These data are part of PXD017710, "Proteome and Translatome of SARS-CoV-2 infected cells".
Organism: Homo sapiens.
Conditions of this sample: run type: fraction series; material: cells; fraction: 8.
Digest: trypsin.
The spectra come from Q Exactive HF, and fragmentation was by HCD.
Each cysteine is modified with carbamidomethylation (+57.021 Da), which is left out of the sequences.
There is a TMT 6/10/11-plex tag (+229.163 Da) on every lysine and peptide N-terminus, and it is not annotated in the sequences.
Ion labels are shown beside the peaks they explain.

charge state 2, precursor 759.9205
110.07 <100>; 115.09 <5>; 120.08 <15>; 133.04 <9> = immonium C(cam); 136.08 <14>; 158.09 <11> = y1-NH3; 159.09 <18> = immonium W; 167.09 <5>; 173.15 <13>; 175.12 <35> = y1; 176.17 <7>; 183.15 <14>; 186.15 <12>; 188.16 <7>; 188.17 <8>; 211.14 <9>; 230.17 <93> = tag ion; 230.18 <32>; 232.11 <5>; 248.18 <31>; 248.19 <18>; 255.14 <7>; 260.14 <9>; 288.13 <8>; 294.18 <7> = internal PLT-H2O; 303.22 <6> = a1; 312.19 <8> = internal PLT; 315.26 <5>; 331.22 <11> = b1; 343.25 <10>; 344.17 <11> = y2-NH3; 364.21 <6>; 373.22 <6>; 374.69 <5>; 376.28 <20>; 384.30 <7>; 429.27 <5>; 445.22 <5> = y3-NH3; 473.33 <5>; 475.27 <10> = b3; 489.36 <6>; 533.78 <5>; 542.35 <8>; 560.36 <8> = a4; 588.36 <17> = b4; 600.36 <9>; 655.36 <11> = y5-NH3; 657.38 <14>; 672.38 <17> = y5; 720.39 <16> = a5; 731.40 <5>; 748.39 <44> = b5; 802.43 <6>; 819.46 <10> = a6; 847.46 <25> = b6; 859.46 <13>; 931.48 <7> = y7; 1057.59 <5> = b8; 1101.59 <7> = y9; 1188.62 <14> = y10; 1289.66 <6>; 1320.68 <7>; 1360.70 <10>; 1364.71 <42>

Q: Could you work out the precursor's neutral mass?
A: 1517.826 Da, i.e. (m/z − 1.00728) × 2.

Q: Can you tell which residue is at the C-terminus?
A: R, that is, arginine.

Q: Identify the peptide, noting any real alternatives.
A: TSGLCVPLTWR (0.99)

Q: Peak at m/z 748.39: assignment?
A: Ion b5 is the peak at m/z 748.39: the first 5 residues (TSGLC), charge 1+.

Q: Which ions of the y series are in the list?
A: y1, y5, y7, y9 and y10.

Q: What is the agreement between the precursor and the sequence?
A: The expected m/z is 759.9186, making the error +2.4 ppm.

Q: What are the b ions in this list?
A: b1, b3, b4, b5, b6 and b8.